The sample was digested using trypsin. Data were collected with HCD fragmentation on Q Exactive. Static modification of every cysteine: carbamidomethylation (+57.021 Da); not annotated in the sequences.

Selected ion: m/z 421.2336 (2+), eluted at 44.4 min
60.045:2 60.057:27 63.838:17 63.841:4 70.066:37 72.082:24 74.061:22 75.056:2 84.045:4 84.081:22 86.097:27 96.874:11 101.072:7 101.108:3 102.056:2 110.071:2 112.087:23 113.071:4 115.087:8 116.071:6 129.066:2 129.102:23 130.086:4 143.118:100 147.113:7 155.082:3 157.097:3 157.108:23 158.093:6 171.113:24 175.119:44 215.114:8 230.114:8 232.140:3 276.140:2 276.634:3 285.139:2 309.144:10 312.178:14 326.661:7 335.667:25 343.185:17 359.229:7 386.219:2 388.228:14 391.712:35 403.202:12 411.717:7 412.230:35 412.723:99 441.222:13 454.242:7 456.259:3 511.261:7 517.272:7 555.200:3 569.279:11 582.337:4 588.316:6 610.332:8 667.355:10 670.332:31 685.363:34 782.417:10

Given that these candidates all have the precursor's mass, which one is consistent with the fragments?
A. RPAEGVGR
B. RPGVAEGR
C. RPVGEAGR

Choice A, RPAEGVGR.

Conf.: probable
Peak identities:
  175.119 y1
  232.140 y2
  388.228 y4
  517.272 y5
  588.316 y6
  685.363 y7
  343.185 y7++
  454.242 b4
  511.261 b5
  610.332 b6
  667.355 b7
  157.108 y1-H2O
  158.093 y1-NH3
  215.114 y2-NH3
  582.337 a6
  412.230 prec-H2O++
  412.723 prec-NH3++
  70.066 imm. P
  72.082 imm. V
  84.045 imm. E-H2O
  102.056 imm. E
  112.087 imm. R-NH3